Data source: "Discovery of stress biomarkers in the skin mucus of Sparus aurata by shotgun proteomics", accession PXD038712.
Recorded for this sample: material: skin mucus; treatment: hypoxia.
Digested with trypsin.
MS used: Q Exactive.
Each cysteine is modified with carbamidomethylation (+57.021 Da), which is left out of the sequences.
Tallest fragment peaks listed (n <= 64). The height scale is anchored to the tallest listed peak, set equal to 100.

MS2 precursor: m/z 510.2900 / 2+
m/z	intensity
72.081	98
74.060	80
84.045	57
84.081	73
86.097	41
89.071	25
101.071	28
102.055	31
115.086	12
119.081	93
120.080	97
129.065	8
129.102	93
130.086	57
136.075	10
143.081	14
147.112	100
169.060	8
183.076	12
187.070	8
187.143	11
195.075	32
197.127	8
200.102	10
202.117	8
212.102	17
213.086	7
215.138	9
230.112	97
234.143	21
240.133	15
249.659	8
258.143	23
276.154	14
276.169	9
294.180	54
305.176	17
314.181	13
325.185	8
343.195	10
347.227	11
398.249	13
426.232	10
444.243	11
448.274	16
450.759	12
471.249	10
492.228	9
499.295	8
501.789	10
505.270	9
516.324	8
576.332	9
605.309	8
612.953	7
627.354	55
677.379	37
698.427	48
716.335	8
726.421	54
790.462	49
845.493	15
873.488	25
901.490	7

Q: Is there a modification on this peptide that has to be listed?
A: No, there is none to report.

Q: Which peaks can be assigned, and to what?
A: 147.11: y1; 234.14: y2; 347.23: y3; 448.27: y4; 576.33: y5; 677.38: y6; 790.46: y7; 230.11: b2; 343.20: b3; 444.24: b4; 129.10: y1-H2O; 130.09: y1-NH3; 901.49: y8-NH3; 450.76: y8-H2O++; 212.10: b2-H2O; 213.09: b2-NH3; 325.19: b3-H2O; 426.23: b4-H2O; 74.06: a1; 202.12: a2; 84.05: Q-NH3 immonium; 84.08: K-NH3 immonium; 86.10: L/I immonium; 101.07: Q immonium

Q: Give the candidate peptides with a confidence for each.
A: TQLTQTLSK, 99%
Probable co-eluting peptide: RLQTQVFK/2 at m/z 510.30, with 294.18: y2; 398.25: b3; 499.30: b4; 627.35: b5; 726.42: b6; 873.49: b7